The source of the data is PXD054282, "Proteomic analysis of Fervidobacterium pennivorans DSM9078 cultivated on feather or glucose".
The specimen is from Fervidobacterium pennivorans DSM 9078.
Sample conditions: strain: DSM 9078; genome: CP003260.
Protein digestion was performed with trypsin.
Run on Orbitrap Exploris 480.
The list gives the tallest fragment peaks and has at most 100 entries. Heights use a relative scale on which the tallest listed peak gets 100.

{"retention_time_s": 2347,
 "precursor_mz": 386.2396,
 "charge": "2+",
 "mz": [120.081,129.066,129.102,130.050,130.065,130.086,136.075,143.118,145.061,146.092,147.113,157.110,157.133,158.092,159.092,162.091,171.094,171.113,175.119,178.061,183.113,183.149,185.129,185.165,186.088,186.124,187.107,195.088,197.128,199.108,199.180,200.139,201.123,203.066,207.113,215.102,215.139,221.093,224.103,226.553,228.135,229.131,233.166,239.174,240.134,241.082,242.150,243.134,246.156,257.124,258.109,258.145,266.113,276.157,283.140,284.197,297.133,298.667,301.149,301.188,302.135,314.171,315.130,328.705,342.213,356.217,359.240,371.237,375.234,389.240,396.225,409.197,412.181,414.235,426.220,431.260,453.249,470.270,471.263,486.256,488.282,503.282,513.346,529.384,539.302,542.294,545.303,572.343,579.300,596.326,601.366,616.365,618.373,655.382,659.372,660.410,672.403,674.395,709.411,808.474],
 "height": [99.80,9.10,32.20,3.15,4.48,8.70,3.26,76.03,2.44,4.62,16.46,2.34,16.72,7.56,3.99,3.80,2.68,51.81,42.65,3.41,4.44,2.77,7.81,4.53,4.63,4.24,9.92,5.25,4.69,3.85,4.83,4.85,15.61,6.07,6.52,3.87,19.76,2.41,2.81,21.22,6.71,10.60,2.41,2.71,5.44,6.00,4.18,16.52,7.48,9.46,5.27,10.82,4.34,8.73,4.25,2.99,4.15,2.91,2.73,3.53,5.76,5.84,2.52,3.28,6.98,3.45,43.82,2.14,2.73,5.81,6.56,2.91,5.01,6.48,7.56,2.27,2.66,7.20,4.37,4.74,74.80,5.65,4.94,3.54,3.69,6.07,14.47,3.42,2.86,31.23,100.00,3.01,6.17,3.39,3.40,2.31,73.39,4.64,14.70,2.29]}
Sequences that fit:
- VAIELAR, probability 0.99
Chemical formula: C34H62N10O10 | Matched intensity: 51% | From protein: CRISPR-associated protein, Cmr2 family (Ferpe_1536, H9UDL1) | Location: 678-684 | Stretches of unproven order: none
Identified fragments: y1 (175.119), y2 (246.156), y3 (359.240), y4 (488.282), y5 (601.366), y5 2+ (301.188), y6 (672.403), b2 (171.113), b3 (284.197), y1-H2O (157.110), y1-NH3 (158.092), y2-NH3 (229.131), y3-NH3 (342.213), y4-H2O (470.270), y6-NH3 (655.382), a2 (143.118), int(AI-CO) (157.133), int(AI) (185.129), int(IE-CO) (215.139), int(IE) (243.134), int(AIE) (314.171), int(IEL) (356.217)